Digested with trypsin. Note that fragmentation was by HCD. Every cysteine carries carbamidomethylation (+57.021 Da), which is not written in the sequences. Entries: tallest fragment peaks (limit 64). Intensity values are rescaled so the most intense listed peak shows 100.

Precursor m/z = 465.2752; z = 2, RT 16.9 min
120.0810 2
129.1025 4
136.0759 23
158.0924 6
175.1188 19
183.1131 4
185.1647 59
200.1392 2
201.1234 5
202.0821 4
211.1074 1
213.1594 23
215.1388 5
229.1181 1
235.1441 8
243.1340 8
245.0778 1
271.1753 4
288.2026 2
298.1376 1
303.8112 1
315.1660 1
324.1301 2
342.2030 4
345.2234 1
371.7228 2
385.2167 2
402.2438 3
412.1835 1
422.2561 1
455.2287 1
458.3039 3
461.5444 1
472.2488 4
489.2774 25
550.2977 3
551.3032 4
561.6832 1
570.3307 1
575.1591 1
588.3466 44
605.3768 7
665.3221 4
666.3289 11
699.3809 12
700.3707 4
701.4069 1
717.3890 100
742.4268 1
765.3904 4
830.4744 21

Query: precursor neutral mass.
Mass (neutral) 928.536 Da, computed as (m/z − 1.00728) × 2.

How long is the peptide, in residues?
Number of residues: 8.

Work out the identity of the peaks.
175.1188 is y1+ +R, 288.2026 is y2+ +L, 402.2438 is y3+ +N, 489.2774 is y4+ +S, 588.3466 is y5+ +V, 717.3890 is y6+ +E, 830.4744 is y7+ +L, 213.1594 is b2+ +VL, 342.2030 is b3+ +E, 158.0924 is y1-NH3+, 271.1753 is y2-NH3+, 385.2167 is y3-NH3+, 472.2488 is y4-NH3+, 570.3307 is y5-H2O+, 699.3809 is y6-H2O+, 185.1647 is a2+, 201.1234 is int EV-CO, 202.0821 is int SN, 211.1074 is int EV-H2O, 215.1388 is int LE-CO, 229.1181 is int EV, 243.1340 is int LE, 315.1660 is int SNL

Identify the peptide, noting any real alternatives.
VLEVSNLR
Posterior probability: 99%

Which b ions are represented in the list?
b2 and b3.